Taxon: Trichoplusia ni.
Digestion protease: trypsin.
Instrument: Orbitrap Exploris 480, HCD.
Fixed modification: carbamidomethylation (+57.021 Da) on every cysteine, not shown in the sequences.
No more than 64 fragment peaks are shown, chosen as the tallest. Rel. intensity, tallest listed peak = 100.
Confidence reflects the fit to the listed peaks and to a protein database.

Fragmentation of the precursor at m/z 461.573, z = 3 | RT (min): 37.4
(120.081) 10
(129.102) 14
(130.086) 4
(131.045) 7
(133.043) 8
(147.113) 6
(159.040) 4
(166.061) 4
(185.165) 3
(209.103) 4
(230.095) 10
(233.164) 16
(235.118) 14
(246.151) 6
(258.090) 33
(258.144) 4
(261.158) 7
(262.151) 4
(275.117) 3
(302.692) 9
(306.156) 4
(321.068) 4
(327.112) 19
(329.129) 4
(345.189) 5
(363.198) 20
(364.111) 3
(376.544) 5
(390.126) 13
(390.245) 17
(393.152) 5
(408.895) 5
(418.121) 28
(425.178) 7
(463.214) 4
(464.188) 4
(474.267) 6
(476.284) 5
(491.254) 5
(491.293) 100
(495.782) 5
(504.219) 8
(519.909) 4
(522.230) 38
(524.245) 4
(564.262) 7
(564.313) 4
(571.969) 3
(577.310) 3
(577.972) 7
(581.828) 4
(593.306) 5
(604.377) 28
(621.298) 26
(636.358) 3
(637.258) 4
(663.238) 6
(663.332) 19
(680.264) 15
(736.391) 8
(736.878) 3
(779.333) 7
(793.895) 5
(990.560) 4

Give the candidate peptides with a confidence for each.
(+43.01)-DPHATDVITSRK
Match confidence: very likely, 85%
Next best: n/a

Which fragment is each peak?
147.11 y1; 390.25 y3; 491.29 y4; 246.15 y4^2+; 604.38 y5; 302.69 y5^2+; 990.56 y9; 495.78 y9^2+; 564.31 y10^2+; 376.54 y10^3+; 408.90 y11^3+; 159.04 b1; 393.15 b3; 464.19 b4; 680.26 b6; 779.33 b7; 129.10 y1-H2O; 130.09 y1-NH3; 474.27 y4-NH3; 131.05 a1; 306.16 int PHA; 345.19 int TSR; 425.18 int HATD; 522.23 int PHATD; 621.30 int PHATDV